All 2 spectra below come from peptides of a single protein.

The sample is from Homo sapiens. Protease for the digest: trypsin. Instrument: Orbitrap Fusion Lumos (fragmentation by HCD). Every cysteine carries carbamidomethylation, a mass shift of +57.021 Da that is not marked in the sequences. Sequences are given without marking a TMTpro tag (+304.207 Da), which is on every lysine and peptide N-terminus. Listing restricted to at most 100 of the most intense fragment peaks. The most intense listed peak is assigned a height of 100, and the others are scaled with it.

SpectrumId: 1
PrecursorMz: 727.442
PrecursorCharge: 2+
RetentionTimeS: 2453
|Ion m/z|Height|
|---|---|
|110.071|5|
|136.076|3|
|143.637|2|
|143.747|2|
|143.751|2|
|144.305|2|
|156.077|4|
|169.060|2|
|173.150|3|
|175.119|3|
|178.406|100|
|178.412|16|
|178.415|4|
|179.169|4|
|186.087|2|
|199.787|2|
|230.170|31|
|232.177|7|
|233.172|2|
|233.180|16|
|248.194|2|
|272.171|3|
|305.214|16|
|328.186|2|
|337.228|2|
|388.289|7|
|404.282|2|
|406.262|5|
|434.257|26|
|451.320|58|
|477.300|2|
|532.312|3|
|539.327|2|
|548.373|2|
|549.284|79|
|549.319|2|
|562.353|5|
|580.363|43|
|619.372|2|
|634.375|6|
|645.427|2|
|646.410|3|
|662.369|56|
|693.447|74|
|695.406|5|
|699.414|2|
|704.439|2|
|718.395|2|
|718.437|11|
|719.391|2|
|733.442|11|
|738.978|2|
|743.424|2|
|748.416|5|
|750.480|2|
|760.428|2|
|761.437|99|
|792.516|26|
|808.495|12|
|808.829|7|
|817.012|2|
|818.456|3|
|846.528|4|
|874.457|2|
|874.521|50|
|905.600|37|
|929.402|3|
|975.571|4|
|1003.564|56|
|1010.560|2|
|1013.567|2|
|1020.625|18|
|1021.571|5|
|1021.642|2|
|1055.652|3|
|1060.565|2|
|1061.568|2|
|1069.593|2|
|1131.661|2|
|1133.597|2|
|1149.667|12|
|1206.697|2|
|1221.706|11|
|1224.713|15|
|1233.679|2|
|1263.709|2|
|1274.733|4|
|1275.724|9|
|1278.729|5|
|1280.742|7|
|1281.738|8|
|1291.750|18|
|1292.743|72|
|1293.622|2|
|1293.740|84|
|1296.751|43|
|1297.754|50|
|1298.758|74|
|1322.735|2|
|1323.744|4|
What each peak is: 451.320 y1+, 580.363 y2+, 693.447 y3+, 792.516 y4+, 905.600 y5+, 1020.625 y6+, 434.257 b1+, 549.284 b2+, 662.369 b3+, 761.437 b4+, 874.521 b5+, 1003.564 b6+, 562.353 y2-H2O+, 743.424 b4-H2O+, 406.262 a1+, 634.375 a3+, 733.442 a4+, 846.528 a5+, 975.571 a6+, 718.437 precursor-H2O++, 328.186 int DLV, 305.214 tag ion
First choice: EDLVLEK
Confidence: 99%
Other candidates: nothing close

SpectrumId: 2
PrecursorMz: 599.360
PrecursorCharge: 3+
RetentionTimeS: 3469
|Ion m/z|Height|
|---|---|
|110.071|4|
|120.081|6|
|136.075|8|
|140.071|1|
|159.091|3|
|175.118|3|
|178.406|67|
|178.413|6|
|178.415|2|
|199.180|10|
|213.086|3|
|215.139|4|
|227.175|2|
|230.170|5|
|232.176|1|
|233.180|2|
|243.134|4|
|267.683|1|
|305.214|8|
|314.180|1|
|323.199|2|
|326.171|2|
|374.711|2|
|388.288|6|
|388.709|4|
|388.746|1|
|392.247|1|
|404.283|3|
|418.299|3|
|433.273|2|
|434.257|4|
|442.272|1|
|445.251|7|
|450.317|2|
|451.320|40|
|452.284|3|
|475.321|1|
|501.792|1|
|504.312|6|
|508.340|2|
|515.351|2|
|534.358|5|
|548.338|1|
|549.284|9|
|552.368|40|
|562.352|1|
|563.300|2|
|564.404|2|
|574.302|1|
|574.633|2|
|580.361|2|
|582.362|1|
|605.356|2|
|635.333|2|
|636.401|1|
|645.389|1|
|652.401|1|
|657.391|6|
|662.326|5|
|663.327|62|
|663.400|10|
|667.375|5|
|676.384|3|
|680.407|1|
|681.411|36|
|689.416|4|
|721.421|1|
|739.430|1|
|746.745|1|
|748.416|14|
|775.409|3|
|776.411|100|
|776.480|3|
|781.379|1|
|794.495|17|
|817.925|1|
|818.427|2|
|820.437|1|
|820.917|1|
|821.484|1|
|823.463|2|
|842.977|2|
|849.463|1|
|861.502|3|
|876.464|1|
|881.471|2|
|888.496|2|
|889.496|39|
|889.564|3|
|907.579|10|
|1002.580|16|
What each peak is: 451.320 y1+, 552.368 y2+, 681.411 y3+, 794.495 y4+, 907.579 y5+, 434.257 b1+, 549.284 b2+, 663.327 b3+, 776.411 b4+, 889.496 b5+, 1002.580 b6+, 534.358 y2-H2O+, 267.683 y2-H2O++, 663.400 y3-H2O+, 776.480 y4-H2O+, 388.746 y4-H2O++, 889.564 y5-H2O+, 635.333 a3+, 748.416 a4+, 861.502 a5+, 199.180 int II-CO, 215.139 int IE-CO, 227.175 int II, 243.134 int IE, 305.214 tag ion
First choice: EDNIILIETK
Confidence: 99%
Other candidates: nothing close

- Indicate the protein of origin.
  Protein Daple (CCDC88C, Q9P219).